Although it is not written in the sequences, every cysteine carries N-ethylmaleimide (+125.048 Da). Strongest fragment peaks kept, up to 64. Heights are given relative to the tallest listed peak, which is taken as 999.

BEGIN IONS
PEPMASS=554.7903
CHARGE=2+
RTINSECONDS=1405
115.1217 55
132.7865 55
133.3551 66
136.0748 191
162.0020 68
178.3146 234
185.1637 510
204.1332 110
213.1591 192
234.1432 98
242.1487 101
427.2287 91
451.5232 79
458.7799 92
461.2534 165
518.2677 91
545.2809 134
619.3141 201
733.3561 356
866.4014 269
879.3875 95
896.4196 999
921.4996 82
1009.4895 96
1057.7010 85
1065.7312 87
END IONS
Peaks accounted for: imm(Y) 136.0748; a2 185.1637; b2 213.1591; y4 518.2677; y5 619.3141; y6 733.3561; y7-NH3 879.3875; y7 896.4196
Sequence: VLYNTNQTR - 0.99
Modified residues: none | Calculated mass: 1107.5673 Da | Intensity explained: 57% | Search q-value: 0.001 | Precursor neutral mass: 1107.566 Da | Specificity: one end was not made by the enzyme

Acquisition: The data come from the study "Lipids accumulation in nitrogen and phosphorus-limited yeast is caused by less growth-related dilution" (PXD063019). Species listed for the study: Yarrowia lipolytica and Rhodotorula toruloides. Sample conditions: strain: IFO0880; material: cells; method: label-free data-dependent acquisition, Orbitrap Fusion Lumos. Proteins were cut into peptides with trypsin. Fragmentation was carried out by HCD.